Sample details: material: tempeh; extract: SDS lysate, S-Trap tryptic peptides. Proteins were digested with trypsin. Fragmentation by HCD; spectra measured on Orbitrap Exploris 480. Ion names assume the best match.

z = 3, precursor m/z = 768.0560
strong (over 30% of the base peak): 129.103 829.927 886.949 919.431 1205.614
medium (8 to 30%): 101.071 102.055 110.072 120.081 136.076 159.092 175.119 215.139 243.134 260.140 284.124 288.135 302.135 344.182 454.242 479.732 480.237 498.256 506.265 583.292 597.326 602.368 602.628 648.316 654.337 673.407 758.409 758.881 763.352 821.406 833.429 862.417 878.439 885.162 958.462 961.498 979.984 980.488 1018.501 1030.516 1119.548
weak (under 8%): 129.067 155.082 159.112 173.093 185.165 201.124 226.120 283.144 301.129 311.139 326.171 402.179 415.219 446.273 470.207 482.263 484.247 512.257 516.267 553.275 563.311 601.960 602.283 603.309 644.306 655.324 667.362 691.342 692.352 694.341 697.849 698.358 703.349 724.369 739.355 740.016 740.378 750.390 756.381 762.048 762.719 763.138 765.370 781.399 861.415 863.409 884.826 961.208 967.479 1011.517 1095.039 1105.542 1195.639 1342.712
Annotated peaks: y15²⁺ 829.927 | y16²⁺ 886.949 | y11 1205.614 | b2 243.134 | imm F 120.081 | y18²⁺ 1030.516 | a2 215.139 | b3 344.182 | y17²⁺ M+1 980.488 | y8 833.429 | imm Q 101.071 | imm E 102.055 | y15-NH3²⁺ 821.406 | y1 175.119 | int PNNK 454.242 | imm W 159.092 | y9 961.498 | y17²⁺ 979.984 | y6 602.368 | y16-NH3²⁺ 878.439 | y7 673.407 | prec-H2O³⁺ 762.048 | y14²⁺ 781.399 | y11²⁺ 603.309 | y4 446.273 | int TWN 402.179 | y19²⁺ 1095.039 | y12²⁺ 667.362 | b4-H2O 512.257 | b5 644.306 | b3-H2O 326.171
Best match: IETWNPNNKPFQC[Carbamidomethyl]AGVALSR (prob. 99%)
Mods: carbamidomethylation on C13
Elemental formula: C101H156N30O30S
Error: +6.0 ppm
Bonds covered: 14 of 19
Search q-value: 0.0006
Termini: one end was not made by the enzyme